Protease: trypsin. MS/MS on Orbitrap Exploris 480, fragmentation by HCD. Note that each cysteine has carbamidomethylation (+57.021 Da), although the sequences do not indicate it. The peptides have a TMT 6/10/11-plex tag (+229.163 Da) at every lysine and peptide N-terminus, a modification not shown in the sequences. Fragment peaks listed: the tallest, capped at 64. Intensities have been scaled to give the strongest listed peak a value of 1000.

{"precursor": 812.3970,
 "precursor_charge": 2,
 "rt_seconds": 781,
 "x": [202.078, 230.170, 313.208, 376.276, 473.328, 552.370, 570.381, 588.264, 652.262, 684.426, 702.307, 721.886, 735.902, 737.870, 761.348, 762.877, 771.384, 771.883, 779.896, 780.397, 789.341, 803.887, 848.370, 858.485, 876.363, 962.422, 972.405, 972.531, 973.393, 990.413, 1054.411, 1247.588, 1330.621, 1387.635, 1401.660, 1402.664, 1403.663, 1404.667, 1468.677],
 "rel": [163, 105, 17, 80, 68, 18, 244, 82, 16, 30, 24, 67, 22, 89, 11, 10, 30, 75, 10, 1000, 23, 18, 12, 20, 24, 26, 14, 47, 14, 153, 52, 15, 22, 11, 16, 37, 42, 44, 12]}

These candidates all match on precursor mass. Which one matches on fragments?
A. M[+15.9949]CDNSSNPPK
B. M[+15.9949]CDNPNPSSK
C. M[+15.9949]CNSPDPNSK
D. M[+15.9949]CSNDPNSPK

Answer: A
Matched b and y ions: 9 for A, 5 for B, 2 for C and 3 for D.

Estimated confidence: confident
Fragment matches:
- parent-CH4SO 2+, 780.397
- y3, 570.381
- b7-CH4SO, 990.413
- tag ion, 230.170
- b3-CH4SO, 588.264
- y1, 376.276
- y2, 473.328
- b7, 1054.411
- y7, 972.531
- y4, 684.426
- b4-CH4SO, 702.307
- b5-CH4SO, 789.341
- y6, 858.485
- y3-H2O, 552.370
- parent-NH3 2+, 803.887
- b3, 652.262
- y9, 1247.588